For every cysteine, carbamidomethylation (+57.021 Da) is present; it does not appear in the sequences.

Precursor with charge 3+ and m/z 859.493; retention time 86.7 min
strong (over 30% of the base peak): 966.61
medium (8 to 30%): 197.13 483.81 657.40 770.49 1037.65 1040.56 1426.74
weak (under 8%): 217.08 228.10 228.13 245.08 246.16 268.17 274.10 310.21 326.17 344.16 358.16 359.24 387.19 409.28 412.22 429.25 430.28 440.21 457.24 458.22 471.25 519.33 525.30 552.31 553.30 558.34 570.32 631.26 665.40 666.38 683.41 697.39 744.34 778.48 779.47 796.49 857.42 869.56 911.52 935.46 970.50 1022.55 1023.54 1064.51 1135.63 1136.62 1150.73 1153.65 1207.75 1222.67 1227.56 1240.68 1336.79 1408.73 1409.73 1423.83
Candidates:
* TGANLLLLDEISEGLAPVIVQALAR, probability 0.99
PTMs: none
Monoisotopic mass: 2575.4585 Da
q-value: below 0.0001
Precursor neutral mass: 2575.457 Da
Peak annotations: {"197.13": "int PV", "217.08": "int SE", "228.13": "int NL", "245.08": "int DE", "246.16": "y2", "268.17": "int APV", "274.10": "int SEG", "310.21": "int PVI", "344.16": "b4", "358.16": "int LDE", "359.24": "y3", "387.19": "int ISEG", "409.28": "int PVIV", "429.25": "a5", "430.28": "y4", "440.21": "b5-NH3", "457.24": "b5", "471.25": "int LLDE", "483.81": "y9²⁺", "519.33": "y10²⁺", "552.31": "b6-H2O", "553.30": "b6-NH3", "558.34": "y5", "570.32": "b6", "657.40": "y6", "665.40": "b7-H2O", "666.38": "b7-NH3", "683.41": "b7", "770.49": "y7", "778.48": "b8-H2O", "779.47": "b8-NH3", "796.49": "b8", "869.56": "y8", "911.52": "b9", "966.61": "y9", "1022.55": "b10-H2O", "1023.54": "b10-NH3", "1037.65": "y10", "1040.56": "b10", "1135.63": "b11-H2O", "1136.62": "b11-NH3", "1150.73": "y11", "1153.65": "b11", "1207.75": "y12", "1222.67": "b12-H2O", "1240.68": "b12", "1336.79": "y13", "1408.73": "b14-H2O", "1409.73": "b14-H2O isotope", "1423.83": "y14", "1426.74": "b14"}

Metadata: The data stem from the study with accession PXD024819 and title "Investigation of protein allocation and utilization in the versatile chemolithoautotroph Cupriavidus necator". The sample was sourced from Cupriavidus necator H16. Proteins were proteolysed with trypsin. The peptide ions were fragmented by HCD; the mass spectrometer was Q Exactive HF.